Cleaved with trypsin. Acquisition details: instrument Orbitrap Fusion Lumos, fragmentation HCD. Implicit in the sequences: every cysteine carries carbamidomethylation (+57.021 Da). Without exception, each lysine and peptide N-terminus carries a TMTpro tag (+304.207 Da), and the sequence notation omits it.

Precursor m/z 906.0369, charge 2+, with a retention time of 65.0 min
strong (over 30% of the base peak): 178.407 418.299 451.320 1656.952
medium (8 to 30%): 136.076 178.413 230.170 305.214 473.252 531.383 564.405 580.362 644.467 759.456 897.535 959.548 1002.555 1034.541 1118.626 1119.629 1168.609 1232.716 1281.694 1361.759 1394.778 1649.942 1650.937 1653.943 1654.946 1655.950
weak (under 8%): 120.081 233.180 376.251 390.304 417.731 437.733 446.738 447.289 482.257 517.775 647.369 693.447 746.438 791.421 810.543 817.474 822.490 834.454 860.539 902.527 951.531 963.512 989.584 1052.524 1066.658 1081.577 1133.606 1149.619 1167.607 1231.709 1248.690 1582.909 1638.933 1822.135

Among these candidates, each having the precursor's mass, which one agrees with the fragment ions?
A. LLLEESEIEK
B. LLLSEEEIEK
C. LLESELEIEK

Option: B; peptide: LLLSEEEIEK.

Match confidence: 99%
Fragment annotation:
305.214,intact tag
390.304,a1
418.299,b1
451.320,y1
531.383,b2
580.362,y2
644.467,b3
693.447,y3
822.490,y4
860.539,b5
951.531,y5
989.584,b6
1118.626,b7
1119.629,b7 iso1
1167.607,y7
1231.709,b8